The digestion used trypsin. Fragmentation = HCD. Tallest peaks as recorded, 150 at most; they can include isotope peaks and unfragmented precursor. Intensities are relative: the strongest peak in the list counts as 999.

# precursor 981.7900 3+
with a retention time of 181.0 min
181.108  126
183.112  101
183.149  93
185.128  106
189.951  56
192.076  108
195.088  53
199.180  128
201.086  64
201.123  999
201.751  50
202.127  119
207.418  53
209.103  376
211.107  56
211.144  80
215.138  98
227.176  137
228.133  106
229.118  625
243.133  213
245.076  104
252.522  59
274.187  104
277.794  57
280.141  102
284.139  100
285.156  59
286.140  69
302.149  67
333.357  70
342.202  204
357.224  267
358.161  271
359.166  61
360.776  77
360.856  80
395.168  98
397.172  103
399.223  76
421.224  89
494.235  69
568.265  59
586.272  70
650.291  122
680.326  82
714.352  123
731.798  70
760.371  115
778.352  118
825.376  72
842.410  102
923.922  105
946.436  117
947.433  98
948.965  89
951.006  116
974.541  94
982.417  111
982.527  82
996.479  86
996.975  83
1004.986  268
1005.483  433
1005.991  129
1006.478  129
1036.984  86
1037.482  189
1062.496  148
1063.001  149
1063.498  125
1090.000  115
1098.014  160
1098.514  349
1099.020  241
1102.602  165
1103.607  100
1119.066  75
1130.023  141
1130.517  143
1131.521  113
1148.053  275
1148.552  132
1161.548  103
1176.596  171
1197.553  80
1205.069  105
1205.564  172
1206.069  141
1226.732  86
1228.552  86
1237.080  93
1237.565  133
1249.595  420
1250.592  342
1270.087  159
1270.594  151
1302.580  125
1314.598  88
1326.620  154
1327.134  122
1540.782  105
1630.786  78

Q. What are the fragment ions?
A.
a2	201.123
a2 isotope	202.127
b2-H2O	211.107
b2	229.118
y2	274.187
int DVA	286.140
b3	342.202
y3-CH4SO	357.224
int LED	358.161
int LED isotope	359.166
y3	421.224
b5-H2O	568.265
b5	586.272
y6	650.291
y7-CH4SO	714.352
y7	778.352
y8-CH4SO	842.410
y17-CH4SO++	1004.986
y17-CH4SO++ isotope	1005.483
y17-CH4SO++ 2nd isotope	1005.991
y17++	1036.984
y17++ isotope	1037.482
y19-CH4SO++	1098.014
y19-CH4SO++ isotope	1098.514
y19-CH4SO++ 2nd isotope	1099.020
y19++	1130.023
y19++ isotope	1130.517
y11-CH4SO	1249.595
y11-CH4SO isotope	1250.592
b14	1630.786

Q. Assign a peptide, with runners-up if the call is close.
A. DILEDVADNLFNRDPFYQQGGDM[Oxidation]VR - 0.99

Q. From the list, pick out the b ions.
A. b2, b3, b5 and b14.

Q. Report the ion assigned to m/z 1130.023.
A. m/z 1130.023 is due to y19++, that is, the last 19 residues (ADNLFNRDPFYQQGGDMVR), charge 2+.

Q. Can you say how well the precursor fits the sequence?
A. With a calculated m/z of 981.7908, the error comes to -0.8 ppm.

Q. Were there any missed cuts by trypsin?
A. n = 1; after R13.